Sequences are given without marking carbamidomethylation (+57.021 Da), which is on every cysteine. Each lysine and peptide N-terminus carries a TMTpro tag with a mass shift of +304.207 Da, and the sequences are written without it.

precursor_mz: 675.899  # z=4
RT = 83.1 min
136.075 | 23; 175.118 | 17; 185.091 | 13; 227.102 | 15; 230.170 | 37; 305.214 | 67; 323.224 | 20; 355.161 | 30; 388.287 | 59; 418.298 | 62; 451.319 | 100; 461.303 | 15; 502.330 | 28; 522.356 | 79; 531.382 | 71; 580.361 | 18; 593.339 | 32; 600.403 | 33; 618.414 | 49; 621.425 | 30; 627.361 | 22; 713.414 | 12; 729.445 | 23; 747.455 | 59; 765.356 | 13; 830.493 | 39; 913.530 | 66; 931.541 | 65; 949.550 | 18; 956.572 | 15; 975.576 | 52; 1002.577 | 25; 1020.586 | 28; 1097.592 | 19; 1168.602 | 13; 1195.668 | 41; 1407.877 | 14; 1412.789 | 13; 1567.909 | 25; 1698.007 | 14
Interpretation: LISETTAICKPEQVAK (99%)
Modified residues: only the fixed ones; Source protein: 3-ketodihydrosphingosine reductase (Kdsr, Q6GV12); Species: Mus musculus; Order not fixed by the main ion series: P11-Q13
Annotation: int PE at 227.10, whole tag at 305.21, int PEQ at 355.16, b1 at 418.30, y1 at 451.32, y2 at 522.36, b2 at 531.38, int CK at 593.34, b3-H2O at 600.40, b3 at 618.41, y3 at 621.43, b4-H2O at 729.45, b4 at 747.46, b5-H2O at 830.49, b6-H2O at 931.54, b6 at 949.55, y6 at 975.58, b7-H2O at 1002.58, b7 at 1020.59, y7 at 1407.88, y8 at 1567.91

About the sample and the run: The sample was prepared from Mus musculus. Experimental condition: material: chondrocytes; extract: total protein (unenriched); fraction: 12. Digestion of the proteins employed trypsin. Source instrument: Orbitrap Fusion Lumos.